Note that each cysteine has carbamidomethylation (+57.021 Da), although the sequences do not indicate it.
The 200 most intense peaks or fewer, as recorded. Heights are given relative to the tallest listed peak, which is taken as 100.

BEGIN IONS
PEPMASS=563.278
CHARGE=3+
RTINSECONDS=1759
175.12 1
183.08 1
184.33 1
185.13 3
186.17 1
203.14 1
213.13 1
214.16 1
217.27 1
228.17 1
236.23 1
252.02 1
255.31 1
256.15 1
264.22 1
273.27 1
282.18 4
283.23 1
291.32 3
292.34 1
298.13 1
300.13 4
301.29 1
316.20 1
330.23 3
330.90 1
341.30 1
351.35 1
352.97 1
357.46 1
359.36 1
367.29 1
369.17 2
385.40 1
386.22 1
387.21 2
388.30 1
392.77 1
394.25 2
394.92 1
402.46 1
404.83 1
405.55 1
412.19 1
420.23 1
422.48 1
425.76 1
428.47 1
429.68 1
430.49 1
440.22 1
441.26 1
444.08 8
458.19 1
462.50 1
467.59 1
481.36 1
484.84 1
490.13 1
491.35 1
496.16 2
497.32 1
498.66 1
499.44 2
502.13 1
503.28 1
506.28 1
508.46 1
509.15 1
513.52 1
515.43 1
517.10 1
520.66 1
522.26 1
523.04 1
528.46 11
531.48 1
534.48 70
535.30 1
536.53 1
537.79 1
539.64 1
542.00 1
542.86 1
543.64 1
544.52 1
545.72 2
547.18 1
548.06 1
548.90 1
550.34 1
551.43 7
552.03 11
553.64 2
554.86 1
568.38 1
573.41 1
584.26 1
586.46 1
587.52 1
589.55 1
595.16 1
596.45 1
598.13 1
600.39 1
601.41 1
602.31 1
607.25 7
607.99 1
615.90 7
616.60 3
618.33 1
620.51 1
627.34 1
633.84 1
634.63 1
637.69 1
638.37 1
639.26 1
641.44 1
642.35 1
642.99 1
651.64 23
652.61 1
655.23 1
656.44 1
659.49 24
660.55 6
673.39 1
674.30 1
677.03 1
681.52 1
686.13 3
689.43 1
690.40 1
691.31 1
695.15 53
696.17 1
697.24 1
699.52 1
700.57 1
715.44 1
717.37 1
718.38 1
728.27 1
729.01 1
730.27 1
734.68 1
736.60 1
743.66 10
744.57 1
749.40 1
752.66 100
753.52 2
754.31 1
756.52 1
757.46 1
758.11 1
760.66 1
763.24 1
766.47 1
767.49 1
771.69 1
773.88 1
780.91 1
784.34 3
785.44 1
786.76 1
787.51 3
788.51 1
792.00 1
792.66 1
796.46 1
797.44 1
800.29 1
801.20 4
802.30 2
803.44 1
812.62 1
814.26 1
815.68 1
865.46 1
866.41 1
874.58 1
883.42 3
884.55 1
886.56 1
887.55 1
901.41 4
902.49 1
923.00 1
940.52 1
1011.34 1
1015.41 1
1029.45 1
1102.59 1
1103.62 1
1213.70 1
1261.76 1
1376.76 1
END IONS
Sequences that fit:
1. SPDSAQSEVKPAAEGSK [99%]
Formula: C69H114N20O29
Monoisotopic mass: 1686.8061 Da
Cleavages seen: 10 of 16
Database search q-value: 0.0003
Protein: EF-hand domain-containing protein (GUK36_27345, A0A6P0DJG6)
Location: 41-57
Protein's organism: Rhizobium leguminosarum
Stretches of unproven order: S7-E8, P11-E14, G15-K17
Peak identities:
y3: 291.32
y7: 659.49
y7++: 330.23
y8: 787.51
y9++: 444.08
y11++: 552.03
y12++: 615.90
y13++: 651.64
y14++: 695.15
y15++: 752.66
y16++: 801.20
y16+++: 534.48
b2: 185.13
b3: 300.13
b9: 901.41
y14-H2O++: 686.13
y15-H2O++: 743.66
y16-H2O+++: 528.46
b3-H2O: 282.18
b8-H2O: 784.34
b9-H2O: 883.42
y7 iso1: 660.55
b8-H2O iso1: 785.44
y8 iso1: 788.51
b9-H2O iso1: 884.55
b9 iso1: 902.49

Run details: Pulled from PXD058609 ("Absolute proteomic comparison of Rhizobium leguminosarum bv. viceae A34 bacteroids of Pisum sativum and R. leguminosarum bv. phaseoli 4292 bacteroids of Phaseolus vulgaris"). Experimental condition: material: root nodule bacteroids. Digestion protease: trypsin. Instrument: LTQ Orbitrap; fragmentation: CID. The fragment scans are low resolution (about ±0.5 m/z).